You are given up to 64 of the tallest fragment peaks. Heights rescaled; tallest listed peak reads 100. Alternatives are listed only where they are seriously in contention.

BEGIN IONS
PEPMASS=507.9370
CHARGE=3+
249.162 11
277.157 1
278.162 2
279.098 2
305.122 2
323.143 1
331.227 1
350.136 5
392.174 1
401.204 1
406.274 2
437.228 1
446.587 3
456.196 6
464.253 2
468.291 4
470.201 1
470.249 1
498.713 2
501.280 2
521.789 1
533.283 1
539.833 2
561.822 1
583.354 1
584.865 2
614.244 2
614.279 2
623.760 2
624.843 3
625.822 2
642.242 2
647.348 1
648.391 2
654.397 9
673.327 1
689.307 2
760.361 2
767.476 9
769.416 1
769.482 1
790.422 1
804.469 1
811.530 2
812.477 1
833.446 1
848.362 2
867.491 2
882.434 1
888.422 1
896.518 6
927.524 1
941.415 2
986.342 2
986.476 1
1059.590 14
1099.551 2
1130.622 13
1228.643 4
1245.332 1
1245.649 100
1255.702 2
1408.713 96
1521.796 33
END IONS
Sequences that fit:
1. LYDAYELK[+58.0055]HALK, probability 0.75
Neutral mass: 1520.789 Da
Annotated peaks:
a2 249.162
b2 277.157
internal YD 279.098
internal YDA 350.136
b3 392.174
y4 468.291
y8-NH3^2 521.789
y5 654.397
y6 767.476
y7 896.518
y8 1059.590
y9 1130.622
y10-NH3 1228.643
y10 1245.649
y11 1408.713
precursor 1521.796

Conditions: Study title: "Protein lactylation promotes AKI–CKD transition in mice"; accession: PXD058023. The sample analysed here came from Mus musculus. Sample conditions: material: kidney. The sample was digested using trypsin. Run on timsTOF Pro. Where isotope peaks gave a fragment's charge, it was converted to its singly charged m/z.